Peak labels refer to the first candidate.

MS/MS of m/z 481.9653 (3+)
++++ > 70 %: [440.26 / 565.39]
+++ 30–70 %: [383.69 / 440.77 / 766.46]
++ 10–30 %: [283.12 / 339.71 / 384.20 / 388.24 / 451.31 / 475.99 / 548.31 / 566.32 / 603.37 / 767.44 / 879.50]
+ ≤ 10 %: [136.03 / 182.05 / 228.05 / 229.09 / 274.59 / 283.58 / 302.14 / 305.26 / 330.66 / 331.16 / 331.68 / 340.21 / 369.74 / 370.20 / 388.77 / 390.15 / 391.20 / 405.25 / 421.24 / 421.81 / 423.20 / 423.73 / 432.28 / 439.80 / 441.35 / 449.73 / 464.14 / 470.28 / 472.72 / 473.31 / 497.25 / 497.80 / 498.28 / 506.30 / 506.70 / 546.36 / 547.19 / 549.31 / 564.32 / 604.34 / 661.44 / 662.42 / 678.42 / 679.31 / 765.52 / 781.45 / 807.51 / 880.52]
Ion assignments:
m/z 136.03: imm Y
m/z 283.12: y2++
m/z 339.71: y3++
m/z 383.69: b5++
m/z 421.24: y4++
m/z 440.26: b6++
m/z 449.73: y5++
m/z 451.31: y1
m/z 475.99: parent-H2O+++
m/z 497.25: b7++
m/z 546.36: b3
m/z 547.19: b3 isotope
m/z 548.31: y2-NH3
m/z 549.31: y2-NH3 isotope
m/z 565.39: y2
m/z 566.32: y2 isotope
m/z 603.37: b4
m/z 604.34: b4 isotope
m/z 661.44: y3-NH3
m/z 662.42: y3-NH3 isotope
m/z 678.42: y3
m/z 679.31: y3 isotope
m/z 766.46: b5
m/z 767.44: b5 isotope
m/z 879.50: b6
m/z 880.52: b6 isotope
Ranking: {"[TMTpro]-GIAGYLNK[TMTpro]": 0.99}
Modifications: a TMTpro tag on the N-terminus and a TMTpro tag on K8
Molecular formula: C54[13C]14H112N12[15N]4O17
Monoisotopic mass: 1442.8742 Da
Precursor error: -0.1 ppm
Matched intensity: 74%
Organism: Streptomyces formicae

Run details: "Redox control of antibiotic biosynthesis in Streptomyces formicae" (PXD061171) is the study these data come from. Source species: Streptomyces formicae. Conditions of this sample: material: whole-cell biomass; medium: SFM agar; time: 5 days growth. Cleaved with trypsin. These are CID spectra acquired on Orbitrap Eclipse. Fragments were measured at unit resolution, so match them within 0.5 m/z.